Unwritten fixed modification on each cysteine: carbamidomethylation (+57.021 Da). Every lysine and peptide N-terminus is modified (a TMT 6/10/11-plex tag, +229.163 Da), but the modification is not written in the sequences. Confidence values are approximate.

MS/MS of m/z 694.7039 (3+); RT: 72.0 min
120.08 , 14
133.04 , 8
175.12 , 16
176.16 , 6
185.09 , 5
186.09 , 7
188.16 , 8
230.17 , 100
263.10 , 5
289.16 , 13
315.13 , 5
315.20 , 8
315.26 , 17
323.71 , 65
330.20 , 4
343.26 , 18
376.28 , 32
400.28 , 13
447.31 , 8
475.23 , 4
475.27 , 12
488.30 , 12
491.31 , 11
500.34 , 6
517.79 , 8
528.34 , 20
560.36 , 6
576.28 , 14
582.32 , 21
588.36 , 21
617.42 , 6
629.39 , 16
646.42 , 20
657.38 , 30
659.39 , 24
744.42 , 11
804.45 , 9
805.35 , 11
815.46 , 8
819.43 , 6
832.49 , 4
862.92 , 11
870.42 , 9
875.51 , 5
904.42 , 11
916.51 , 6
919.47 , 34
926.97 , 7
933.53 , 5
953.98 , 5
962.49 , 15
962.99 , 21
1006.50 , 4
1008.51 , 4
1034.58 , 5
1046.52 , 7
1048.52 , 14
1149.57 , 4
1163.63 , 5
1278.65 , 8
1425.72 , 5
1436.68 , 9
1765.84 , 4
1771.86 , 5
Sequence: LGQEFDETTADNRK
Match probability: 99%
Modified residues: only the fixed ones; Calculated mass: 2081.0795 Da; Share of listed intensity explained: 65%; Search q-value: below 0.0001; Residues the ladder does not order: A10-D11, N12-R13
Explained peaks:
120.08 , 14 = immonium F
133.04 , 8 = ?
175.12 , 16 = ?
176.16 , 6 = ?
185.09 , 5 = ?
186.09 , 7 = internal GQ
188.16 , 8 = ?
230.17 , 100 = cleaved tag
263.10 , 5 = internal FD
289.16 , 13 = ?
315.13 , 5 = internal GQE
315.20 , 8 = y3-NH3(2+)
315.26 , 17 = a1
323.71 , 65 = y3(2+)
330.20 , 4 = ?
343.26 , 18 = b1
376.28 , 32 = y1
400.28 , 13 = b2
447.31 , 8 = ?
475.23 , 4 = ?
475.27 , 12 = ?
488.30 , 12 = ?
491.31 , 11 = ?
500.34 , 6 = a3
517.79 , 8 = y7(2+)
528.34 , 20 = b3
560.36 , 6 = ?
576.28 , 14 = ?
582.32 , 21 = y8(2+)
588.36 , 21 = ?
617.42 , 6 = ?
629.39 , 16 = y3-NH3
646.42 , 20 = y3
657.38 , 30 = b4
659.39 , 24 = ?
744.42 , 11 = y4-NH3
804.45 , 9 = b5
805.35 , 11 = ?
815.46 , 8 = y5-NH3
819.43 , 6 = ?
832.49 , 4 = y5
862.92 , 11 = ?
870.42 , 9 = y13(2+)
875.51 , 5 = ?
904.42 , 11 = ?
916.51 , 6 = y6-NH3
919.47 , 34 = b6
926.97 , 7 = ?
933.53 , 5 = y6
953.98 , 5 = ?
962.49 , 15 = ?
962.99 , 21 = ?
1006.50 , 4 = ?
1008.51 , 4 = ?
1034.58 , 5 = y7
1046.52 , 7 = ?
1048.52 , 14 = b7
1149.57 , 4 = b8
1163.63 , 5 = y8
1278.65 , 8 = y9
1425.72 , 5 = y10
1436.68 , 9 = b11
1765.84 , 4 = ?
1771.86 , 5 = ?

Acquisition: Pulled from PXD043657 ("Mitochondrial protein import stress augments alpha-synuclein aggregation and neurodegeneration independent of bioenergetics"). The sample was obtained from Mus musculus. Sample details: material: spinal cord, Triton X-100 insoluble fraction; extract: 0.5% Triton X-100 insoluble fraction. The protein sample was treated with trypsin for digestion. The instrument used was Orbitrap Fusion Lumos.